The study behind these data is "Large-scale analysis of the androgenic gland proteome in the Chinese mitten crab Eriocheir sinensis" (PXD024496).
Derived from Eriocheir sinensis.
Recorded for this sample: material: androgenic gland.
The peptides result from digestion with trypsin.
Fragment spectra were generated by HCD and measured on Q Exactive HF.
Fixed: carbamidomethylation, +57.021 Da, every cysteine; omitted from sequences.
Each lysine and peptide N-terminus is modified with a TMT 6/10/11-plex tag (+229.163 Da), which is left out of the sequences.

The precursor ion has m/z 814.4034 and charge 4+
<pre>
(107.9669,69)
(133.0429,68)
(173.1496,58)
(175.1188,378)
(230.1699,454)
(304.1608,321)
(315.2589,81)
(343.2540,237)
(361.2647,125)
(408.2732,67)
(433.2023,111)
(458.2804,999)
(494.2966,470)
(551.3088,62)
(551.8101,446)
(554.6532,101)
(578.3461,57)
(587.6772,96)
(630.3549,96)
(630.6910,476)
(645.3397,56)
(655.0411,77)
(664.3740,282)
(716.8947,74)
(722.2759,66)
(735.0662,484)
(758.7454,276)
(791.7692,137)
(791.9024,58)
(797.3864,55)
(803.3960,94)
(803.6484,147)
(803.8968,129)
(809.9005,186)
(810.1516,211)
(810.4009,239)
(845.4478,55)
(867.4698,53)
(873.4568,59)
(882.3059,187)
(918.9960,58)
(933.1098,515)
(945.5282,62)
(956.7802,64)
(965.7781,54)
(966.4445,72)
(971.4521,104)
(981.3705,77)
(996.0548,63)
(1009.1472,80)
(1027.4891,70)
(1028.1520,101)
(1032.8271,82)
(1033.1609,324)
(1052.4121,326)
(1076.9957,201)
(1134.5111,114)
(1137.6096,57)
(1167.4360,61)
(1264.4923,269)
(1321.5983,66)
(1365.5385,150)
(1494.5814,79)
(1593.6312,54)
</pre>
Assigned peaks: {"imm(C(cam))": 133.0429, "y1": 175.1188, "intact tag": 230.1699, "y2": 304.1608, "a1": 315.2589, "b1": 343.2540, "b3^2+": 408.2732, "y3": 433.2023, "b2": 458.2804, "b5^2+": 494.2966, "b6^2+": 551.8101, "b9^3+": 554.6532, "b10^3+": 587.6772, "b11^3+": 630.6910, "int N[Deamidated]KGD": 645.3397, "b12^3+": 664.3740, "y5": 722.2759, "b14^3+": 735.0662, "b15^3+": 758.7454, "b16^3+": 791.7692, "prec-H2O^4+": 809.9005, "prec-NH3^4+": 810.1516, "prec-NH3^4+ 13C": 810.4009, "y6": 882.3059, "y20^3+": 933.1098, "b11^2+": 945.5282, "y21^3+": 971.4521, "y7": 981.3705, "b12^2+": 996.0548, "b21^3+": 1027.4891, "y8": 1052.4121, "y16^2+": 1076.9957, "y17^2+": 1134.5111, "b15^2+": 1137.6096, "y9": 1167.4360, "y10": 1264.4923, "y11": 1365.5385, "y12": 1494.5814}
Potential peptides: {"LN[Deamidated]KGDDMAKVETPDAVCCEEER": "99%"}
PTMs: deamidation on N2
Elemental formula: C126[13C]12H227N32[15N]3O48S3
Calculated mass: 3253.5874 Da
Mass error: -0.9 ppm
Intensity explained: 79%
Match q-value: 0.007
Protein: Farnesoic acid O-methyltransferase (FAMeT, D0ENM5)
Precursor neutral mass: 3253.584 Da
Residues the ladder does not order: G4-D5, M7-K9, C18-E19